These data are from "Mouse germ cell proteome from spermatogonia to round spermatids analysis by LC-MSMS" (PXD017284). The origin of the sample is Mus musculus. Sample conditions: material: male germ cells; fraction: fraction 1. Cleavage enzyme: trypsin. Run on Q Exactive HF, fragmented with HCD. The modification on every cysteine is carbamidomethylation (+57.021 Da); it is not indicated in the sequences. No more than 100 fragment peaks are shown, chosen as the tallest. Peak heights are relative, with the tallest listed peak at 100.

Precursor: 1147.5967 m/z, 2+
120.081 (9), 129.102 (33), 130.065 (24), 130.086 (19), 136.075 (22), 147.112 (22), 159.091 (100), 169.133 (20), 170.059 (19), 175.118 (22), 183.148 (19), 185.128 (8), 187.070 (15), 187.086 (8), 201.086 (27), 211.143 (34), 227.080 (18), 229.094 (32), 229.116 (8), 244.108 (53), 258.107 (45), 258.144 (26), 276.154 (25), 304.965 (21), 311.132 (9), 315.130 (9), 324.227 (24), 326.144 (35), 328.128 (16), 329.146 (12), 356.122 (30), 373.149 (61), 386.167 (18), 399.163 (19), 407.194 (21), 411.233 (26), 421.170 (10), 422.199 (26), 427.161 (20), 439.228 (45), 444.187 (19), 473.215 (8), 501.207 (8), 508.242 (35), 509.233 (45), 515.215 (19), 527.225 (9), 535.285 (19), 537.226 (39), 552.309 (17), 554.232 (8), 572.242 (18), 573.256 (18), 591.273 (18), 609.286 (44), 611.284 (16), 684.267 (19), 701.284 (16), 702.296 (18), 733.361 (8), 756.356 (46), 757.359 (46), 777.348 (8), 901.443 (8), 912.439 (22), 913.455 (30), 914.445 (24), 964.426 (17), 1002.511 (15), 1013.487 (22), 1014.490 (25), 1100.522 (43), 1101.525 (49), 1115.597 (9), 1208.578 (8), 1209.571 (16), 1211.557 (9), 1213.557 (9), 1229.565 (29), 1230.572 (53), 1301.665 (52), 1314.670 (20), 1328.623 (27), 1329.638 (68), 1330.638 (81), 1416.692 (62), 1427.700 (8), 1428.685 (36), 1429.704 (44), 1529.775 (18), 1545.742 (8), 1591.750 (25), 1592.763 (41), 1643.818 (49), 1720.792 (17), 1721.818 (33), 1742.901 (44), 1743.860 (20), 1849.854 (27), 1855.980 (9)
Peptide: NNPLIVNLN(deam)GELTAEEQVGIR, probability 0.99
Chemical formula: C98H164N28O35
Error: -5.5 ppm
Explained intensity: 19%
Cleavages seen: 11 of 20
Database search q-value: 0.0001
Source protein: Nucleolar protein 6 (Nol6, Q8R5K4)
Species: Mus musculus
Measured neutral mass: 2293.179 Da
Order not shown by the fragments: G10-E11, T13-I20
Fragment annotation: 175.12 (y1) | 1002.51 (y9) | 1115.60 (y10) | 1301.67 (y12) | 1416.69 (y13) | 1529.78 (y14) | 1643.82 (y15) | 1742.90 (y16) | 1855.98 (y17) | 229.09 (b2) | 326.14 (b3) | 439.23 (b4) | 552.31 (b5) | 422.20 (b4-NH3) | 535.29 (b5-NH3) | 411.23 (a4)